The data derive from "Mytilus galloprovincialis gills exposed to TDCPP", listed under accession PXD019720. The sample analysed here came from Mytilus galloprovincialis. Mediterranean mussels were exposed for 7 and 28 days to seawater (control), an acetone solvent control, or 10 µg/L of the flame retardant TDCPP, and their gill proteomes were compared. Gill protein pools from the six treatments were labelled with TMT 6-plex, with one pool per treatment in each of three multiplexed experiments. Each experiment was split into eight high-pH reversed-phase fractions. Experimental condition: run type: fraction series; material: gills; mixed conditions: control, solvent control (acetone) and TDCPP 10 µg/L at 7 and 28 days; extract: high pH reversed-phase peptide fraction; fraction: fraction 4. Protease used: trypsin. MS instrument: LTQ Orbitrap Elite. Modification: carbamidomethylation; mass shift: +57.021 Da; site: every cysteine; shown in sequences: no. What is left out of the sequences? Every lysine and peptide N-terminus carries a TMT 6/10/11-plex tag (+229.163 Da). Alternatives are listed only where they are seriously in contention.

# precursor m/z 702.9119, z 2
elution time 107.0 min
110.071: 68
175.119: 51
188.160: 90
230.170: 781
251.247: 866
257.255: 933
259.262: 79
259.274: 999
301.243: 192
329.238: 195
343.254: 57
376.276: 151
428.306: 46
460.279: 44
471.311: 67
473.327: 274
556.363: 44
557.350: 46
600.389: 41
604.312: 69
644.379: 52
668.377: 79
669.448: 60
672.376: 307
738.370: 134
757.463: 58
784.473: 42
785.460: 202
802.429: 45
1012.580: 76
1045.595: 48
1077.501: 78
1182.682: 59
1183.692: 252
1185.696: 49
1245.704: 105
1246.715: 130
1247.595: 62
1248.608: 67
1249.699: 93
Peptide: VVEDLM(+15.99)PK (confidence 0.99)
Modified residues: oxidation on M6; Molecular formula: C57[13C]8H111N11[15N]2O18S; Calculated mass: 1403.8100 Da; Error: -0.5 ppm; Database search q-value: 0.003; Protein match: Mesencephalic astrocyte-derived neurotrophic factor homolog (MGAL_10B080209, A0A8B6DAP3); Location: 163-170; Neutral mass: 1403.809 Da
Fragment matches:
376.276	y1
473.327	y2
329.238	b1
428.306	b2
557.350	b3
672.376	b4
785.460	b5
556.363	y3-64
669.448	y4-64
784.473	y5-64
1012.580	y7-64
301.243	a1
644.379	a4
757.463	a5
230.170	whole tag